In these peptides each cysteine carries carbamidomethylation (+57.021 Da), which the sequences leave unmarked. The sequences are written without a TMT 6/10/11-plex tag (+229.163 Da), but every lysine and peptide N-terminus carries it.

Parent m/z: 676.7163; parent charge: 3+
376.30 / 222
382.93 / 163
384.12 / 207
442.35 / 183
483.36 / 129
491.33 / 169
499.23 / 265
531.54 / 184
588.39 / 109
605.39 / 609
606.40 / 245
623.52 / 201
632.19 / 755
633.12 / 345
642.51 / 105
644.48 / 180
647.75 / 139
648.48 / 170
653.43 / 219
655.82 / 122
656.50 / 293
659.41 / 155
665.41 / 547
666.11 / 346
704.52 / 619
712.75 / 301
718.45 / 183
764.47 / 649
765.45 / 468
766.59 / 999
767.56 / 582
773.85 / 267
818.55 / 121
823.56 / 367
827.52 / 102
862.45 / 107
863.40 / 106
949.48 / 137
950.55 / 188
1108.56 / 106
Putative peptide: VIPNLPSEGQPALVEVH
Est. probability: 99%
Lower-ranked matches: none in contention
Mods: only the fixed ones | Chemical formula: C89[13C]4H151N22[15N]O27 | Calculated monoisotopic mass: 2027.1254 Da | Intensity explained: 39% | Backbone bonds with an ion: 8 of 16 | From protein: Protein transport protein Sec16A (SEC16A, O15027) | Protein positions: 1463-1479 | Observed mass: 2027.127 Da
Annotated peaks:
384.12,y3
483.36,y4
764.47,y7
382.93,y7^2+
949.48,y9
632.19,y12^2+
442.35,b2
653.43,b4
766.59,b5
950.55,b7
531.54,b8-H2O^2+ or y10-NH3^2+
767.56,b5 13C

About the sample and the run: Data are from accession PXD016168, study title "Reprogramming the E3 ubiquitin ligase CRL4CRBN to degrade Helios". The specimen is from Homo sapiens. Experimental condition: run type: fraction series; strain: Jurkat; material: cells; health: T-cell acute lymphoblastic leukemia cell line; time: 4 hours; tmt channels: vehicle (DMSO) x3, ALV1 1 µM, ALV2 1 µM; fraction: 22. The sample was digested using trypsin. Instrument: Orbitrap Fusion Lumos, CID. Fragment m/z values are accurate only to about 0.5.